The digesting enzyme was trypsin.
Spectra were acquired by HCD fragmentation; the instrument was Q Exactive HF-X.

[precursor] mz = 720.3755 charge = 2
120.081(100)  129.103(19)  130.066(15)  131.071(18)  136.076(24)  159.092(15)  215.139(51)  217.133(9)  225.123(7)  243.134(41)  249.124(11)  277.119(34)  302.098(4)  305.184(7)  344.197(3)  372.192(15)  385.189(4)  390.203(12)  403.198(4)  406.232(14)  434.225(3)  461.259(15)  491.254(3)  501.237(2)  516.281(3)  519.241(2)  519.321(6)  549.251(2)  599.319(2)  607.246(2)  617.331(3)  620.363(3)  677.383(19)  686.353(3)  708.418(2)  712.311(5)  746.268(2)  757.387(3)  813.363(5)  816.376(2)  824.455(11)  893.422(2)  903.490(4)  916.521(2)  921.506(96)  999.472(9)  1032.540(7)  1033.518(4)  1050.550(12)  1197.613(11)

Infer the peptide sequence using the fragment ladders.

For precursor m/z 720.3755 and charge 2+: neutral mass 1438.736 Da.

y ladder (C-terminus first), start = water + proton (19.018):
y(n) 305.184: +286.166 = an unresolved gap
y(n) 406.232: +101.048 = T
y(n) 519.321: +113.089 = L/I
y(n) 620.363: +101.042 = T
y(n) 677.383: +57.020 = G
y(n) 824.455: +147.072 = F
y(n) 921.506: +97.051 = P
y(n) 1050.550: +129.044 = E
y(n) 1197.613: +147.063 = F
From: last y ion; to: whole peptide (MH+); difference: 242.13 = a gap that may be E + L/I, or K + N (this step gives no order)

We read the b series from the N-terminus, starting from a proton (1.007):
b2 243.134: +242.127 = a gap that may be E + L/I, or K + N (this step gives no order)
b3 390.203: +147.069 = F
b4 519.241: +129.038 = E

Together the steps give (242.127 Da)FEPFGTLT(286.166 Da), with each open stretch written as its mass. Each L may be isoleucine.

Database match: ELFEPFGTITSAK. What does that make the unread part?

EL weighs 242.127, for the gap of 242.127.
SAK weighs 286.164, for the gap of 286.166.
The peptide's calculated mass is 1438.734 Da.

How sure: 0.99
Matched peaks:
120.081,imm F
129.103,y1-H2O
215.139,a2
225.123,b2-H2O
243.134,b2
249.124,internal-FE-CO
277.119,internal-FE
305.184,y3
372.192,b3-H2O
390.203,b3
403.198,internal-PFGT
406.232,y4
461.259,y9^2
491.254,a4
501.237,b4-H2O
516.281,internal-PFGTI
519.241,b4
519.321,y5
599.319,y11^2
617.331,internal-PFGTIT
620.363,y6
677.383,y7
824.455,y8
903.490,y9-H2O
921.506,y9
1032.540,y10-H2O
1033.518,y10-NH3
1050.550,y10
1197.613,y11